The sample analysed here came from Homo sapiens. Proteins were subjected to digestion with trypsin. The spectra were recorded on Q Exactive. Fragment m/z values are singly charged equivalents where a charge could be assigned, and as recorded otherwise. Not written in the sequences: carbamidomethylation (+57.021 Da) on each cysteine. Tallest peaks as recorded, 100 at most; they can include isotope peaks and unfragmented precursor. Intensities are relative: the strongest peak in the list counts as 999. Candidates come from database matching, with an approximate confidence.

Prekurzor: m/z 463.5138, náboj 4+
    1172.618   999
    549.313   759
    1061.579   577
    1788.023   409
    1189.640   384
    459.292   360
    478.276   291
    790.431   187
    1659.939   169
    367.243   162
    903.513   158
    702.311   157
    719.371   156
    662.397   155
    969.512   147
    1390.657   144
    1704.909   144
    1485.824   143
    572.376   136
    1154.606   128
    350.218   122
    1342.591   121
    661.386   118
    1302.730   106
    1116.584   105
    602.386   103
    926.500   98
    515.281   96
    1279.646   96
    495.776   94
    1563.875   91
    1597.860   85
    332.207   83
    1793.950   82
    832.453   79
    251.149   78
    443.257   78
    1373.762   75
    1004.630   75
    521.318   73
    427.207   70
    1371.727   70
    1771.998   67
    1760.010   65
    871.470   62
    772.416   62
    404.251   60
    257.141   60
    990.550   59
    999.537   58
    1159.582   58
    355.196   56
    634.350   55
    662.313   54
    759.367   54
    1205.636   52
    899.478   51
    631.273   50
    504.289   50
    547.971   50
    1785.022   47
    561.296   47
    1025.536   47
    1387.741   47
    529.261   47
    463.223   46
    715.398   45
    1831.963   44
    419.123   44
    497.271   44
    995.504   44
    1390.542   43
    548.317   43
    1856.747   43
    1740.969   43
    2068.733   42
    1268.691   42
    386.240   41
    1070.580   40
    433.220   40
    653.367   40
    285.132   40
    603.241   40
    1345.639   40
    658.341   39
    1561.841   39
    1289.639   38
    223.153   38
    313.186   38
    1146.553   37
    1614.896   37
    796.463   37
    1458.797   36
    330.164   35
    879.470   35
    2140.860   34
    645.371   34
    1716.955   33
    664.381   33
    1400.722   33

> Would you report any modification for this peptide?
Negative.

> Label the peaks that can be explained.
223.153 = a2 | 251.149 = b2 | 313.186 = internal-QAL | 330.164 = internal-SLE | 332.207 = b3-H2O | 350.218 = b3 | 386.240 = y3-H2O | 404.251 = y3 | 443.257 = y7-H2O(2+) | 478.276 = b4 | 495.776 = y8(2+) | 515.281 = y4-H2O | 521.318 = a5 | 549.313 = b5 | 645.371 = b6-NH3 | 661.386 = y5 | 662.397 = b6 | 715.398 = b13-H2O(2+) | 772.416 = y6-H2O | 790.431 = y6 | 903.513 = y7 | 990.550 = y8 | 1061.579 = y9 | 1172.618 = y10-NH3 | 1189.640 = y10 | 1302.730 = y11 | 1373.762 = y12

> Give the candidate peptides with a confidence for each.
HLVQALQASLEKEKEK
Assignment confidence: 99%

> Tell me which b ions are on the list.
b2, b3, b4, b5 and b6.